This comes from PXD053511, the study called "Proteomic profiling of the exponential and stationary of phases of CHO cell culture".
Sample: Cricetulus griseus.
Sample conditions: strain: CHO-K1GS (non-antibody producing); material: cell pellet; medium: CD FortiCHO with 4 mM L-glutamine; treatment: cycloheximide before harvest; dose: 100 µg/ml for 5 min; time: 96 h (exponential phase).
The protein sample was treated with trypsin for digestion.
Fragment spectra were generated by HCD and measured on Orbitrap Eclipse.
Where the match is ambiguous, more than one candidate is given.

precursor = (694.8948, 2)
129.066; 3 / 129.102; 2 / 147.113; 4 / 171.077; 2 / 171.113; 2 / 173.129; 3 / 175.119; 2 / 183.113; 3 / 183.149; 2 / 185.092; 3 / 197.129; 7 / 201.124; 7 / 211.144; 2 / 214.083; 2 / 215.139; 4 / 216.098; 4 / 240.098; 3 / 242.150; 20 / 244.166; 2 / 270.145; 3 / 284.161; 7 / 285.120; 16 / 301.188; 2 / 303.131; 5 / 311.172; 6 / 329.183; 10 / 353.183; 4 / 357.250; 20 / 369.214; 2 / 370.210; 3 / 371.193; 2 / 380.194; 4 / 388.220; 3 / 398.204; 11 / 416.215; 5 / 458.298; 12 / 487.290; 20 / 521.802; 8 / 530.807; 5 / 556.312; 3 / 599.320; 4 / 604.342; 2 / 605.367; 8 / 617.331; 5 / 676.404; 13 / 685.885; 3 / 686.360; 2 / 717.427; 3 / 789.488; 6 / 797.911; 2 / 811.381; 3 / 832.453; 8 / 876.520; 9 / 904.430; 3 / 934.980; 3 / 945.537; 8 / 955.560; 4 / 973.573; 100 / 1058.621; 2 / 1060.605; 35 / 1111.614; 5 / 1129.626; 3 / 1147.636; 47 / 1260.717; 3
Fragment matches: 973.57 (y(9)) | 1147.64 (y(11)) | 1060.61 (y(10)) | 357.25 (y(3)) | 487.29 (y(9)(2+)) | 242.15 (b(3)) | 676.40 (y(6)) | 458.30 (y(4)) | 398.20 (b(5)-18) | 329.18 (b(4)) | 876.52 (y(8)) | 521.80 (y(10)-18(2+)) | 605.37 (y(5)) | 201.12 (internal-LS) | 789.49 (y(7)) | 311.17 (b(4)-18) | 530.81 (y(10)(2+)) | 416.22 (b(5)) | 617.33 (internal-PSLAFT) | 147.11 (y(1)) | 955.56 (y(9)-18) | 129.07 (b(2)) | 1129.63 (y(11)-18) | 388.22 (a(5)) | 685.89 (prec-18(2+)) | 183.11 (internal-LS-18) | 173.13 (internal-LS-28) | 185.09 (internal-SP) | 1260.72 (y(12)) | 183.15 (internal-PI-28) | 129.10 (y(1)-18) | 369.21 (internal-PSLA) | 301.19 (a(4)) | 211.14 (internal-PI)
Top hit: GALSSPSLAFTPIK, probability 0.99
Mods: none | Calculated monoisotopic mass: 1387.7711 Da | Mass error: +2.8 ppm | Matched intensity: 76% | Bond coverage: 11 of 13 | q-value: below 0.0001 | Measured neutral mass: 1387.775 Da | Order not fixed by the main ion series: G1-A2, P12-I13